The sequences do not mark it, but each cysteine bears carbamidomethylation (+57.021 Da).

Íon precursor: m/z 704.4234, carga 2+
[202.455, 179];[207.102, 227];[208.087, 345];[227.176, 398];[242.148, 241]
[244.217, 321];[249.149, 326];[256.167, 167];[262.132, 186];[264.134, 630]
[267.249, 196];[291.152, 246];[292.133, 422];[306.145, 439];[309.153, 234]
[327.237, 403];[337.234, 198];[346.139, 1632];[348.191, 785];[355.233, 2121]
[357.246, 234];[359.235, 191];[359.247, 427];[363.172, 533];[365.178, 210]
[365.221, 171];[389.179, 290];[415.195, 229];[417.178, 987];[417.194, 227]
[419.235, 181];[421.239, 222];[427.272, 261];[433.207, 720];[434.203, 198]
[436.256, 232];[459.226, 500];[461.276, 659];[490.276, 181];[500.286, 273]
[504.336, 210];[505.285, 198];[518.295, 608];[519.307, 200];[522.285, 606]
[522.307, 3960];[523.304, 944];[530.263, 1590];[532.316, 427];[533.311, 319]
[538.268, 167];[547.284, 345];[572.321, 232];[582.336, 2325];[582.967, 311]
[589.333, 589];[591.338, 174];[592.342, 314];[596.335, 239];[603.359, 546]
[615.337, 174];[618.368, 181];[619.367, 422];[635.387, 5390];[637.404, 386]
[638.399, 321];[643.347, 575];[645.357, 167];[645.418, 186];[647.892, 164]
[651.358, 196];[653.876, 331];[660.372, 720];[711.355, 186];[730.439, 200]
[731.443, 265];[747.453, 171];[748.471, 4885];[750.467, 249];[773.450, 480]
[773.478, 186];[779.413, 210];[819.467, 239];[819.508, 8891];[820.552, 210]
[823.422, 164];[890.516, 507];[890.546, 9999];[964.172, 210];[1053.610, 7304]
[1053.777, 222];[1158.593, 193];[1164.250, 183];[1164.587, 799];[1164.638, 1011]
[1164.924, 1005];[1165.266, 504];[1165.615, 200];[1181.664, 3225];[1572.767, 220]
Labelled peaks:
359.235 y3 +AIR
522.307 y4 +Y
635.387 y5 +L
748.471 y6 +L
819.508 y7 +A
890.546 y8 +A
1053.610 y9 +Y
1181.664 y10 +Q
591.338 y10^2
227.176 b2 +LL
355.233 b3 +Q
518.295 b4 +Y
589.333 b5 +A
660.372 b6 +A
773.450 b7 +L
505.285 y4-NH3
618.368 y5-NH3
731.443 y6-NH3
1164.638 y10-NH3
500.286 b4-H2O
643.347 b6-NH3
327.237 a3
242.148 int LQ
256.167 int AAL
306.145 int YAA
348.191 int LYA
434.203 int QYAA
461.276 int ALLY
Suggested sequence: LLQYAALLYAIR
Estimated confidence: very high
Modifications: none | Molecular formula: C68H110N16O16 | Calculated mass: 1406.8286 Da | Precursor mass error: +2.6 ppm | Intensity explained: 66% | Observed mass: 1406.832 Da | Order taken from the database: A10-R12

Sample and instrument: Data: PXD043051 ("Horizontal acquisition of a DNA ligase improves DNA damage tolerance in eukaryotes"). Biological source: Adineta vaga. Conditions of this sample: material: whole animal soluble protein extract. enzyme=trypsin. Mass spectrometer used: timsTOF Pro.